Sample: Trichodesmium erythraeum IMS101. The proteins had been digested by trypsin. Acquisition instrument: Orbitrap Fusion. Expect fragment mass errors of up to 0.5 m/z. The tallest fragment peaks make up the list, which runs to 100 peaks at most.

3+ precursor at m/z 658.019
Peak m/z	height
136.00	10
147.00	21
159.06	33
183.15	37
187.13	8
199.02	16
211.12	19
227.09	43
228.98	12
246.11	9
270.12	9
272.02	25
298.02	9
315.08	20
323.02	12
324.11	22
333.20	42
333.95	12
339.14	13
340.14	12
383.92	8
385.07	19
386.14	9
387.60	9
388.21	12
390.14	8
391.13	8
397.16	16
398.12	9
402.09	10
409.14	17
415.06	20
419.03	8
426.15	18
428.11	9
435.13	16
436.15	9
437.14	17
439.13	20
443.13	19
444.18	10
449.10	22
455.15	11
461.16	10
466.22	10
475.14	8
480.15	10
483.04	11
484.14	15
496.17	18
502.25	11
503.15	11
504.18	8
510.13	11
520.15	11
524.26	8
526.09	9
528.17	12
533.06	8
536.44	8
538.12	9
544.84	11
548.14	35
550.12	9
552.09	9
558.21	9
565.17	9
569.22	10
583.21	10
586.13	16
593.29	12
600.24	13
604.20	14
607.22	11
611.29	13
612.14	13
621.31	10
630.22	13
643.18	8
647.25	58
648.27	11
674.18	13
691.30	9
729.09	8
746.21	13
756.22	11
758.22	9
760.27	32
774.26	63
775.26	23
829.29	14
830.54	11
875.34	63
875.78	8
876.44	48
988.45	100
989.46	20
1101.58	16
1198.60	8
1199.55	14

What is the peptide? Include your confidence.
1. IGVDYPEPIIDLWQSVK 99%

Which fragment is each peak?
[(136.00, "imm Y"), (147.00, "y1"), (159.06, "imm W"), (246.11, "y2"), (270.12, "b3"), (315.08, "y3-H2O"), (333.20, "y3"), (385.07, "b4"), (443.13, "y4-H2O"), (461.16, "y4"), (520.15, "a5"), (548.14, "b5"), (600.24, "y10(2+)"), (630.22, "y5-NH3"), (647.25, "y5"), (648.27, "y5 M+1"), (756.22, "b7-H2O or b13(2+)"), (760.27, "y6"), (774.26, "b7"), (775.26, "b7 M+1"), (875.34, "y7"), (988.45, "y8"), (989.46, "y8 M+1"), (1101.58, "y9"), (1198.60, "y10")]

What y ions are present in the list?
y1, y2, y3, y4, y5, y6, y7, y8, y9 and y10.

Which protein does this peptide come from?
Cryptochrome DASH (Tery_4538, Q10W56), residues 459 to 475.

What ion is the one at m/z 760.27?
Assignment for m/z 760.27: y6, i.e. the last 6 residues (LWQSVK), charge 1+.